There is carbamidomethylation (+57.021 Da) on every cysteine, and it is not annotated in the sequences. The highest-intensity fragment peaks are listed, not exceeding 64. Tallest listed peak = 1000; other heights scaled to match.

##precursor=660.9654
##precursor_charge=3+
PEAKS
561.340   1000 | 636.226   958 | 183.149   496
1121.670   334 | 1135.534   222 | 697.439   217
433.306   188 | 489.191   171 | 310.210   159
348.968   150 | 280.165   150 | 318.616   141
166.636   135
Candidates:
* HFM[Oxidation]GM[Oxidation]PISTNQDSENIK	possible, 60%
* other	possible, 40%
Observed mass: 1979.874 Da
Matched peaks: b5++ at 318.616 | b4 at 489.191 | b5 at 636.226 | y10 at 1135.534

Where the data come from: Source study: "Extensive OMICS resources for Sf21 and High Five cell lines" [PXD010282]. Organisms in this study: Spodoptera frugiperda and Trichoplusia ni. Digestion was done with trypsin. Fragment peaks have been charge-reduced to 1+ wherever their charge could be determined.